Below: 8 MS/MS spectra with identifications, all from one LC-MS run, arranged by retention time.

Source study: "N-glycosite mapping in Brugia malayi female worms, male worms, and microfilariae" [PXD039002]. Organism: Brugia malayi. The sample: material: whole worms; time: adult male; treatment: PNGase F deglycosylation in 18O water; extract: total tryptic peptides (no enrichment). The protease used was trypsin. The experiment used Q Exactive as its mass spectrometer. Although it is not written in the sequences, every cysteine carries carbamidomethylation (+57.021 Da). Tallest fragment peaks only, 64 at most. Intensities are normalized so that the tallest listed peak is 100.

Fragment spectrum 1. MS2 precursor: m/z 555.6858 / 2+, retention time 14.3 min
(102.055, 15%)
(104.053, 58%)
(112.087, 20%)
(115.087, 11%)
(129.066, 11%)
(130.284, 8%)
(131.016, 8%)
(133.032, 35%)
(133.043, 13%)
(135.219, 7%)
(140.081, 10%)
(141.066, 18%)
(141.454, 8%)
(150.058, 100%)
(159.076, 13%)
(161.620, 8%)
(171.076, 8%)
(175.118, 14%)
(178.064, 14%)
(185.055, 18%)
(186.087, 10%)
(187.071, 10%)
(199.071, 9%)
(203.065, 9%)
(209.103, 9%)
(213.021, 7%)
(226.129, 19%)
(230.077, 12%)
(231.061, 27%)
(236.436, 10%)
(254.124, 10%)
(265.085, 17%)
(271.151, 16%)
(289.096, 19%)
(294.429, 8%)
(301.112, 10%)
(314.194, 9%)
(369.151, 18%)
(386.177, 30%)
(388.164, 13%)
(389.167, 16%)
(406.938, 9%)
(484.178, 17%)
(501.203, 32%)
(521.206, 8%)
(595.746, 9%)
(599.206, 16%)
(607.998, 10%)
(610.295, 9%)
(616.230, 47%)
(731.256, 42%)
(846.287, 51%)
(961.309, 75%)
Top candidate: RNDDDDDDM
P(correct): 99%
Formula: C39H59N13O23S
Theoretical neutral mass: 1109.3567 Da
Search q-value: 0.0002
Protein: T-complex protein 1 subunit alpha (Bma-cct-1, A0A0K0JJG4)
Species: Brugia malayi
Neutral mass: 1109.357 Da
Residues the ladder does not order: R1-N2
Fragment matches:
150.058 y1
265.085 y2
271.151 b2
386.177 b3
501.203 b4
616.230 b5
731.256 b6
846.287 b7
961.309 b8
254.124 b2-NH3
369.151 b3-NH3
484.178 b4-NH3
599.206 b5-NH3
203.065 internal-DD-CO
230.077 internal-ND
231.061 internal-DD
104.053 immonium M
112.087 immonium R-NH3

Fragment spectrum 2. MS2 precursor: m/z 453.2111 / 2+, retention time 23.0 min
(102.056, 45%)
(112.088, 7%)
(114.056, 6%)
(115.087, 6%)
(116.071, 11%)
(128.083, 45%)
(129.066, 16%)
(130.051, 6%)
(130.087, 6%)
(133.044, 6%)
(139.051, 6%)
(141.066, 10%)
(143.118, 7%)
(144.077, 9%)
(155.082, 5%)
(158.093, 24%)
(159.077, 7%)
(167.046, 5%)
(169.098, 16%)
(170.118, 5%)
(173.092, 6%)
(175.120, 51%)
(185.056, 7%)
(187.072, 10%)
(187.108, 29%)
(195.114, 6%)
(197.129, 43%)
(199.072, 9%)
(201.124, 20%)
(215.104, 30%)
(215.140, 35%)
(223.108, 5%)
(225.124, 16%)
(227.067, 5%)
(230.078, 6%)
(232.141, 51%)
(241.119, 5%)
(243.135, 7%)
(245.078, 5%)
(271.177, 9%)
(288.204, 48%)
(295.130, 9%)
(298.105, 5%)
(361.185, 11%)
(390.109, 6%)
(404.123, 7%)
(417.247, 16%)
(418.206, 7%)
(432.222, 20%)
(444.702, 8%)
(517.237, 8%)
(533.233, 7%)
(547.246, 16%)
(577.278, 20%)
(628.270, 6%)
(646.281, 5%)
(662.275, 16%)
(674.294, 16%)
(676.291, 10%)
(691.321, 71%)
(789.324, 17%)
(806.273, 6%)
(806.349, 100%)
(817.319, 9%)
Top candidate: VDNCEIR
P(correct): 99%
Formula: C35H60N12O14S
Theoretical neutral mass: 904.4073 Da
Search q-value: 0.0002
Neutral mass: 904.408 Da
Residues the ladder does not order: none
Fragment matches:
175.120 y1
288.204 y2
417.247 y3
577.278 y4
691.321 y5
806.349 y6
215.104 b2
158.093 y1-NH3
271.177 y2-NH3
674.294 y5-NH3
789.324 y6-NH3
187.108 a2
444.702 parent-NH3^2
215.140 internal-EI-CO
225.124 internal-EI-H2O
230.078 internal-DN
243.135 internal-EI
390.109 internal-DNC
404.123 internal-NCE
102.056 immonium E
112.088 immonium R-NH3
133.044 immonium C(cam)

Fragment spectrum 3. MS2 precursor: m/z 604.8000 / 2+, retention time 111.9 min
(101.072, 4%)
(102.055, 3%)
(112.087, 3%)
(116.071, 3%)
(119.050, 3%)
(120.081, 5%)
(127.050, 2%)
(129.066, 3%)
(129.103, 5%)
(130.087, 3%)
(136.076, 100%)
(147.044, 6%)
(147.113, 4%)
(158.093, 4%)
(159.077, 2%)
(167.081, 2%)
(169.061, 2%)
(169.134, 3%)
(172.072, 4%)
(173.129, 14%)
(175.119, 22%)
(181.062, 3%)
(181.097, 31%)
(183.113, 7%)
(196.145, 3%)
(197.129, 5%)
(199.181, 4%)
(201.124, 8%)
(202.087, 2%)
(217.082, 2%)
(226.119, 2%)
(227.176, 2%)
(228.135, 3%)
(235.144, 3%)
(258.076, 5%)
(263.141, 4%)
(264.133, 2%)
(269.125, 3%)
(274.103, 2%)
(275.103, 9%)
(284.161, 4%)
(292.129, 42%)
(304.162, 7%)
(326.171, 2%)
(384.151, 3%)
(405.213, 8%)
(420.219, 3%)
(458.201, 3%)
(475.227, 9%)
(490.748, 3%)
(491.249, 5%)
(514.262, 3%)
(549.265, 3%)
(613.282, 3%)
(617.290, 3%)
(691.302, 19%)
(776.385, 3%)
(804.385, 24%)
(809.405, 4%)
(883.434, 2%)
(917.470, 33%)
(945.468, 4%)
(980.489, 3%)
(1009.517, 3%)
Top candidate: YQIISEGNER
P(correct): 99%
Formula: C51H81N15O19
Theoretical neutral mass: 1207.5833 Da
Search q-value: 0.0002
Protein: Prion-like-, putative (Bma-ketn-1, A0A4E9FQM8)
Species: Brugia malayi
Neutral mass: 1207.585 Da
Residues the ladder does not order: Y1-Q2, S5-E6, G7-N8
Fragment matches:
175.119 y1
304.162 y2
475.227 y4
691.302 y6
804.385 y7
917.470 y8
292.129 b2
405.213 b3
158.093 y1-NH3
458.201 y4-NH3
514.262 y9-H2O^2
275.103 b2-NH3
264.133 a2
172.072 internal-GN
173.129 internal-IS-CO
183.113 internal-IS-H2O
199.181 internal-II-CO
201.124 internal-IS
217.082 internal-SE
227.176 internal-II
274.103 internal-SEG
101.072 immonium Q
102.055 immonium E
112.087 immonium R-NH3
136.076 immonium Y

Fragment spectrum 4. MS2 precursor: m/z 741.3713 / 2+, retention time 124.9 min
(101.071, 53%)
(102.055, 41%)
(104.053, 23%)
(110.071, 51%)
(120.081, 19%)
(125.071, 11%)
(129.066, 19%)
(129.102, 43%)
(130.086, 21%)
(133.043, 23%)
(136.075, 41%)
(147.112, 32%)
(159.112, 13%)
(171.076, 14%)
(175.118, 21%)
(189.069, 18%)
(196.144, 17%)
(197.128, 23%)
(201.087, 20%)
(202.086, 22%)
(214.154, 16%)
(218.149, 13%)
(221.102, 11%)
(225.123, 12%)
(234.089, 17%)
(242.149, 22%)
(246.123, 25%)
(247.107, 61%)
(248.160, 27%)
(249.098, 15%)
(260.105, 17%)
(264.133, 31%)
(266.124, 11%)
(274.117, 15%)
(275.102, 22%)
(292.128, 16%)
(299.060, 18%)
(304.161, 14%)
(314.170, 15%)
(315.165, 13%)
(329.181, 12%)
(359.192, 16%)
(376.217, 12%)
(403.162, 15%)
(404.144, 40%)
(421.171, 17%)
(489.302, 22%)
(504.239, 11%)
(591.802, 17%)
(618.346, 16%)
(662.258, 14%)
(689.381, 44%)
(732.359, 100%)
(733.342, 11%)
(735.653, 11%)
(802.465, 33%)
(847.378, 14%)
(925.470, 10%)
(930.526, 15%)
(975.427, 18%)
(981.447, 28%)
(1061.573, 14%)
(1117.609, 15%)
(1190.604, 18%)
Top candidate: QYEMQIAELQTK
P(correct): 99%
Formula: C64H104N16O22S
Theoretical neutral mass: 1480.7232 Da
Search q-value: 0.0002
Neutral mass: 1480.728 Da
Residues the ladder does not order: Q1-Y2
Fragment matches:
147.112 y1
248.160 y2
376.217 y3
489.302 y4
618.346 y5
689.381 y6
802.465 y7
930.526 y8
1061.573 y9
1190.604 y10
292.128 b2
421.171 b3
129.102 y1-H2O
130.086 y1-NH3
359.192 y3-NH3
274.117 b2-H2O
275.102 b2-NH3
403.162 b3-H2O
404.144 b3-NH3
662.258 b5-H2O
975.427 b8-H2O
101.071 a1
264.133 a2
732.359 parent-H2O^2
201.087 internal-AE
214.154 internal-QI-CO
242.149 internal-QI
260.105 internal-MQ
314.170 internal-IAE
102.055 immonium E
104.053 immonium M
136.075 immonium Y

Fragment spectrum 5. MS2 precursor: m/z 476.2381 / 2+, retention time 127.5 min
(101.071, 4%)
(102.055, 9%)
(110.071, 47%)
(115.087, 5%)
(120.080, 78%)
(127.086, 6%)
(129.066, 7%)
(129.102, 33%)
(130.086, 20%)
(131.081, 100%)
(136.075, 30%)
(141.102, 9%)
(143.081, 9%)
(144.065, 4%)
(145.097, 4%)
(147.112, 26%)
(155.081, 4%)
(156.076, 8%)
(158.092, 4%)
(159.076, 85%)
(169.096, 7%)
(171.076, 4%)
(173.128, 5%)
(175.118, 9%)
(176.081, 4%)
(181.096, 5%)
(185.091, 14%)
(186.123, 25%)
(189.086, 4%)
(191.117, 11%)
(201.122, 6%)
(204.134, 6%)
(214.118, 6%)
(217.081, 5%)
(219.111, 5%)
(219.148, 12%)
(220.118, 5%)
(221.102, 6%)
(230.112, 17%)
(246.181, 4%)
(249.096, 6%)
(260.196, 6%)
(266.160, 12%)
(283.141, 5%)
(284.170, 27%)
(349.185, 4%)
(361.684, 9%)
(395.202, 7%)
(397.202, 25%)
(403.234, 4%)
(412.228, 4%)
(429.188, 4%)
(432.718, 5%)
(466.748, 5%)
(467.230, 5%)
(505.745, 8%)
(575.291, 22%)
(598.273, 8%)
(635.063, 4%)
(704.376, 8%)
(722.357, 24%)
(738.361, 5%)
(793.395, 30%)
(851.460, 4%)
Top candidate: SAAFYQHK
P(correct): 99%
Formula: C44H62N12O12
Theoretical neutral mass: 950.4610 Da
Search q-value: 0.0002
Protein: Large ribosomal subunit protein uL13 (Bma-rpl-16, A0A4E9EZ41)
Species: Brugia malayi
Neutral mass: 950.462 Da
Residues the ladder does not order: none
Fragment matches:
147.112 y1
284.170 y2
412.228 y3
575.291 y4
722.357 y5
361.684 y5^2
793.395 y6
397.202 y6^2
432.718 y7^2
159.076 b2
230.112 b3
129.102 y1-H2O
130.086 y1-NH3
266.160 y2-H2O
395.202 y3-NH3
131.081 a2
467.230 parent-H2O^2
115.087 internal-AA-CO
143.081 internal-AA
191.117 internal-AF-CO
219.111 internal-AF
429.188 internal-YQH
101.071 immonium Q
110.071 immonium H
120.080 immonium F
136.075 immonium Y

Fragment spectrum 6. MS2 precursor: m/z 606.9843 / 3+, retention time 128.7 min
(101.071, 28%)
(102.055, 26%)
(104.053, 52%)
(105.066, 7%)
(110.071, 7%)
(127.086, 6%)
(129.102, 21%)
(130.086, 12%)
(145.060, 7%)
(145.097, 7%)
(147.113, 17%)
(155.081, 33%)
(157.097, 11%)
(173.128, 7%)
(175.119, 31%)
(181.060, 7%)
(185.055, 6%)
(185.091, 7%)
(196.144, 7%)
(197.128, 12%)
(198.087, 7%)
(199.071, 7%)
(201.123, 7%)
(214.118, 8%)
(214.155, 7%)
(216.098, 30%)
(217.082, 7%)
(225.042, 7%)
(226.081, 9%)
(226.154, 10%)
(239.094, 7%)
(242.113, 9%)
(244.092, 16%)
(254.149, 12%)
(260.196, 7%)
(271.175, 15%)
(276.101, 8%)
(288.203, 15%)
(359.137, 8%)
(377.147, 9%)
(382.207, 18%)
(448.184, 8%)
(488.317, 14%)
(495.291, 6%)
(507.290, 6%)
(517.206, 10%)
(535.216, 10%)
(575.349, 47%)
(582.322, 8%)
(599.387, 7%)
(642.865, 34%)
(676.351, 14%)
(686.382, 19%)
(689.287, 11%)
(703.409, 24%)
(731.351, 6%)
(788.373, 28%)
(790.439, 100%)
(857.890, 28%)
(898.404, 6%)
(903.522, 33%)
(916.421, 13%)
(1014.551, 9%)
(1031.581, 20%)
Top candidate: SGMTASPGVQISQSSILR
P(correct): 99%
Formula: C75H131N23O27S
Theoretical neutral mass: 1817.9305 Da
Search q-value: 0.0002
Neutral mass: 1817.931 Da
Residues the ladder does not order: S1-G2, P7-G8, S15-I16
Fragment matches:
175.119 y1
288.203 y2
488.317 y4
575.349 y5
703.409 y6
790.439 y7
903.522 y8
1031.581 y9
642.865 y12^2
686.382 y13^2
145.060 b2
276.101 b3
377.147 b4
448.184 b5
535.216 b6
689.287 b8
916.421 b10
271.175 y2-NH3
1014.551 y9-NH3
507.290 y9-H2O^2
359.137 b4-H2O
517.206 b6-H2O
898.404 b10-H2O
127.086 internal-PG-CO
129.102 internal-GV-CO
155.081 internal-PG
157.097 internal-GV
173.128 internal-IS-CO
185.091 internal-SP
198.087 internal-SQ-H2O
201.123 internal-IS
216.098 internal-SQ
242.113 internal-SPG
254.149 internal-PGV
382.207 internal-PGVQ
495.291 internal-PGVQI
582.322 internal-PGVQIS
101.071 immonium Q
104.053 immonium M

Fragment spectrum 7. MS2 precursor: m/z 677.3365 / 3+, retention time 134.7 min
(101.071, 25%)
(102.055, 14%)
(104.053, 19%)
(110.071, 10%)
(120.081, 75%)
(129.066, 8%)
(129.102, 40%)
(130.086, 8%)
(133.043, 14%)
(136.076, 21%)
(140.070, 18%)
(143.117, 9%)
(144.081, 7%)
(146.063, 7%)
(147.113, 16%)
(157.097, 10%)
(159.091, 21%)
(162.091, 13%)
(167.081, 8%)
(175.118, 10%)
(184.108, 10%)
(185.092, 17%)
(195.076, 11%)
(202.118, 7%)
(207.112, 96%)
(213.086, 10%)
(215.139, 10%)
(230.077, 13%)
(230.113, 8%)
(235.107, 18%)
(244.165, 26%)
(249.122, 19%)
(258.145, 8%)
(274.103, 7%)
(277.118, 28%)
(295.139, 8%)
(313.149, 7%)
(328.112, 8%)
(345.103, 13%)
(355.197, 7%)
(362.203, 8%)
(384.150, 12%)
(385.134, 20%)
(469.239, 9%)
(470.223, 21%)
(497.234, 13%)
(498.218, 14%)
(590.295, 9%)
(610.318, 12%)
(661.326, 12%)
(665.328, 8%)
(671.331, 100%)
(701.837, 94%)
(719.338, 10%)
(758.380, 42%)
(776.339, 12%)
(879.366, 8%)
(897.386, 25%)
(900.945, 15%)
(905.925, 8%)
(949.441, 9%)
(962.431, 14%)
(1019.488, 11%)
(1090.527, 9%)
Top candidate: QTDGIIPSQAGWNKGDSQK
P(correct): 90%
Formula: C86H136N26O31
Theoretical neutral mass: 2028.9865 Da
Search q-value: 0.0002
Protein: BMA-UNC-87, isoform b (Bma-unc-87, A0A5S6PJF5)
Species: Brugia malayi
Neutral mass: 2028.988 Da
Residues the ladder does not order: Q1-T2, D3-I5, P7-Q9, G11-D16, S17-Q18
Fragment matches:
147.113 y1
362.203 y3
1019.488 y9
1090.527 y10
701.837 y13^2
758.380 y14^2
900.945 y17^2
230.113 b2
129.102 y1-H2O
130.086 y1-NH3
258.145 y2-NH3
213.086 b2-NH3
328.112 b3-NH3
384.150 b4-H2O
385.134 b4-NH3
497.234 b5-H2O
498.218 b5-NH3
610.318 b6-H2O
101.071 a1
202.118 a2
671.331 parent-H2O^3
274.103 internal-TDG
295.139 internal-PSQ-H2O
313.149 internal-PSQ
159.091 immonium W

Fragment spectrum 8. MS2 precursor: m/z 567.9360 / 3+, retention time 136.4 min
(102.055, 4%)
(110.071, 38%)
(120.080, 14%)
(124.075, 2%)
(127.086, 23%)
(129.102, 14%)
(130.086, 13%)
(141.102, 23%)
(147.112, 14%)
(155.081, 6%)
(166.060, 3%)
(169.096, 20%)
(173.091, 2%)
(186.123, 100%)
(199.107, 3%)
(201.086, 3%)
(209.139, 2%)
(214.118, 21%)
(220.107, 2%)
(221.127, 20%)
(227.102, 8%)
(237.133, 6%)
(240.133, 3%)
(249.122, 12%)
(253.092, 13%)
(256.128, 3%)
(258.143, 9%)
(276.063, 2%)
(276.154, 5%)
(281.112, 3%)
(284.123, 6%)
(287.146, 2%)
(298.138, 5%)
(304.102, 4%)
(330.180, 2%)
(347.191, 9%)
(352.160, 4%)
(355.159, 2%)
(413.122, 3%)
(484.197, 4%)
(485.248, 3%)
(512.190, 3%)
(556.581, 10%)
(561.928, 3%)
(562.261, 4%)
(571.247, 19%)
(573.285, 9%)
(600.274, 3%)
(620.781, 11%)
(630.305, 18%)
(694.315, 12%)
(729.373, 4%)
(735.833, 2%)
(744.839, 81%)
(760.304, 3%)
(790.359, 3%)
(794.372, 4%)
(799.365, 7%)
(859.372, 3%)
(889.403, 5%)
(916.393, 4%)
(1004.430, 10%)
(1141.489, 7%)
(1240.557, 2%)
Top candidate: NVTFVHDCVGPEAEK
P(correct): 99%
Formula: C73H112N20O25S
Theoretical neutral mass: 1700.7828 Da
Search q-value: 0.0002
Protein: Phosphoglycerate kinase (bma-pgk-1, A0A0H5S3P5)
Species: Brugia malayi
Neutral mass: 1700.786 Da
Residues the ladder does not order: P11-E12
Fragment matches:
147.112 y1
276.154 y2
347.191 y3
573.285 y5
287.146 y5^2
630.305 y6
729.373 y7
889.403 y8
1004.430 y9
1141.489 y10
571.247 y10^2
1240.557 y11
620.781 y11^2
694.315 y12^2
744.839 y13^2
794.372 y14^2
214.118 b2
129.102 y1-H2O
130.086 y1-NH3
258.143 y2-H2O
735.833 y13-H2O^2
298.138 b3-NH3
186.123 a2
561.928 parent-H2O^3
562.261 parent-NH3^3
127.086 internal-GP-CO
155.081 internal-GP
173.091 internal-EA-CO
199.107 internal-PE-CO
201.086 internal-EA
209.139 internal-VH-CO
221.127 internal-TF-CO
227.102 internal-PE
237.133 internal-VH
249.122 internal-TF
253.092 internal-HD
276.063 internal-DC
284.123 internal-GPE
352.160 internal-VHD
355.159 internal-GPEA
413.122 internal-HDC
485.248 internal-TFVH
512.190 internal-VHDC
102.055 immonium E
110.071 immonium H
120.080 immonium F